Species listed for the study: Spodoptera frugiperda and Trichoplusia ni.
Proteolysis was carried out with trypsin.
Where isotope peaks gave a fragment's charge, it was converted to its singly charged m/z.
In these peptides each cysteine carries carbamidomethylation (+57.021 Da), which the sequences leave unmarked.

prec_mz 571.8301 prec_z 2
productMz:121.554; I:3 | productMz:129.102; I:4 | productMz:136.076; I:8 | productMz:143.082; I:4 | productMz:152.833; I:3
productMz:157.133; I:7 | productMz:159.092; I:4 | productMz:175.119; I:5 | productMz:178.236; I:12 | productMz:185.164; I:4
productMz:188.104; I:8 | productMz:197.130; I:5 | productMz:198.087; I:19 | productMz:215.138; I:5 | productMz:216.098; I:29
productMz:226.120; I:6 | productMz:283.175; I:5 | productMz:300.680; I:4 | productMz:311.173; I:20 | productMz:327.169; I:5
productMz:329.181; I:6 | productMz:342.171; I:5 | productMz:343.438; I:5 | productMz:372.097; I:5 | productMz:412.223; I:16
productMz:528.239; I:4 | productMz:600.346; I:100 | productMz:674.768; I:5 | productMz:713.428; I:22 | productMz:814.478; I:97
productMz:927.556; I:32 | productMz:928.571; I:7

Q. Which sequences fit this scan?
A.
  NTITLPASVAR (secure, 99%)

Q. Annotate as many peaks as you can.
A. 175.119 = y1, 188.104 = a2, 197.130 = int TI-18, 198.087 = b2-18, 215.138 = int TI, 216.098 = b2, 300.680 = y6^2, 311.173 = b3-18, 329.181 = b3, 412.223 = b4-18, 600.346 = y6, 713.428 = y7, 814.478 = y8, 927.556 = y9

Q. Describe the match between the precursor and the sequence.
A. The calculated m/z comes out at 571.8300, for an error of +0.1 ppm.

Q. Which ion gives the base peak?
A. The ion y6 gives the peak at m/z 600.346; it corresponds to the last 6 residues (PASVAR), charge 1+.

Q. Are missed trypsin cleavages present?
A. Missed cleavages: none.

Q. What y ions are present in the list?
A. y1, y6, y7, y8 and y9.